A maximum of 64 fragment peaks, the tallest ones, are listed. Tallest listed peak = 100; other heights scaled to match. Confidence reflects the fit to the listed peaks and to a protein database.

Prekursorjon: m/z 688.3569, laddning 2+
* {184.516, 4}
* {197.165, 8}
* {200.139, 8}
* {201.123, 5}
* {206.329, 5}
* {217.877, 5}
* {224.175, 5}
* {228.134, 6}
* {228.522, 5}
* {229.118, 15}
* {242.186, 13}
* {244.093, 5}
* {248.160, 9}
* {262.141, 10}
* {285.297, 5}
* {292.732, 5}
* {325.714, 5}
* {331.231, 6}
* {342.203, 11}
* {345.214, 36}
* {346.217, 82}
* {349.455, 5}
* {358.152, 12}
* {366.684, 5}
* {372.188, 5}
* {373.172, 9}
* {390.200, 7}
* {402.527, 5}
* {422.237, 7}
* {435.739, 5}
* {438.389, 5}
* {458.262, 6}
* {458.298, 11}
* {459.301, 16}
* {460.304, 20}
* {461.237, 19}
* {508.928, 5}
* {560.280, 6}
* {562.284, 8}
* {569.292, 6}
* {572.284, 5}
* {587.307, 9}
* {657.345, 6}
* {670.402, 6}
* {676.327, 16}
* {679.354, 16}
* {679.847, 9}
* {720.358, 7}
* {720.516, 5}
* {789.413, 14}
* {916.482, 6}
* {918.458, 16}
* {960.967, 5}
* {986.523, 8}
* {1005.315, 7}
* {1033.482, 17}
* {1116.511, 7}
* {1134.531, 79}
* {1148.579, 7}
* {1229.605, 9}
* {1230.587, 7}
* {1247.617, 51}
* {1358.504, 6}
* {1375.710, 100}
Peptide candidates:
#1 KLTDEINTAQDK 99%
Elemental formula: C57H98N16O23
Intensity explained: 56%
Cleavages seen: 11 of 11
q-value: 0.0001
Source protein: DNA-directed RNA polymerase III subunit RPC2 (RET1, P22276)
Taxon: Saccharomyces cerevisiae
Residues the ladder does not order: none
Annotation: 1375.710: p, 1134.531: y10, 1247.617: y11, 461.237: y4, 1033.482: y9, 676.327: y6, 918.458: y8, 679.354: p-18^2, 789.413: y7, 242.186: b2, 262.141: y2, 679.847: p-17^2, 373.172: y3-17, 1229.605: b11, 587.307: b5, 200.139: IN-28 internal, 562.284: y5, 986.523: b9, 1230.587: y11-17, 1116.511: y10-18, 390.200: y3, 458.262: b4, 569.292: b5-18, 228.134: IN internal, 372.188: y3-18, 224.175: b2-18, 244.093: QD internal

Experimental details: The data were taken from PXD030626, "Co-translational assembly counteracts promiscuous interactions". The sample originates from Saccharomyces cerevisiae. The study asks whether structural motifs in yeast nucleoporins drive co-translational assembly of nuclear pore subcomplexes. Quantitative mass spectrometry of StrepII-tagged Nsp1 pull-downs compared complex composition between Nup57 wild-type and Nup57 mutant strains (alpha-beta domain deletion and CCS1 chimeras with Nup82). Sample conditions: material: affinity pull-down eluate. enzyme=trypsin. Instrument = Orbitrap Fusion Lumos. The software merged each recognised isotope cluster into one peak at charge 1.